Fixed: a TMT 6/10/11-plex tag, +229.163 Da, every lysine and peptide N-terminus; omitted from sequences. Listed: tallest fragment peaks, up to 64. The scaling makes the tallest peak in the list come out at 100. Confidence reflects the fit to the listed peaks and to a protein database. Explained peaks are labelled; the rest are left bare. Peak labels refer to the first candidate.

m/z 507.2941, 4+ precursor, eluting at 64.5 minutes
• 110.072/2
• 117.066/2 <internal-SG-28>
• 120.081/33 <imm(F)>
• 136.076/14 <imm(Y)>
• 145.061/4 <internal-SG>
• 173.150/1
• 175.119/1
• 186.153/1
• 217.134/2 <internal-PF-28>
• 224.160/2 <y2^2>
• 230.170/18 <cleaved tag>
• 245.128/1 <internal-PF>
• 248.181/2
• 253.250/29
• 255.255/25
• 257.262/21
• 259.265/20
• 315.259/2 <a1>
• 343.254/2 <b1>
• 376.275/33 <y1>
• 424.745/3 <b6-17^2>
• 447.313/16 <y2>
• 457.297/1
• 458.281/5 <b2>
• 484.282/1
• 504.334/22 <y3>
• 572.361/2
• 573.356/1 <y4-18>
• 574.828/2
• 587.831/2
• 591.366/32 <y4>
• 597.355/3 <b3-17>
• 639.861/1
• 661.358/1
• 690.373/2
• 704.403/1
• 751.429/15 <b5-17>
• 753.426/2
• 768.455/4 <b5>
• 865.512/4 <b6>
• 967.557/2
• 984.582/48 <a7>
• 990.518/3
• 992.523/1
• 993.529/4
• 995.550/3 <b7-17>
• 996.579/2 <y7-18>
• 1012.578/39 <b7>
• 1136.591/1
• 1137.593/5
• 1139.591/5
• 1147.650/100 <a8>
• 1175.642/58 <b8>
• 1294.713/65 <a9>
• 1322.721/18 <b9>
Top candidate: LDRPGPFYFISGAK
Posterior probability: 99%
Chemical formula: C91[13C]8H150N20[15N]2O23 | Monoisotopic mass: 2025.1453 Da | Precursor error: +1.0 ppm | Share of listed intensity explained: 80% | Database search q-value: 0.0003 | From protein: Phytocyanin domain-containing protein (KIW84_051134, A0A9D4WNC8) | Position in protein: 101-114 | Protein's organism: Pisum sativum | Measured neutral mass: 2025.147 Da

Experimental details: Sample from Lathyrus oleraceus subsp. oleraceus. Sample details: material: seed protein isolate. Digest: trypsin. Acquisition was done on Q Exactive.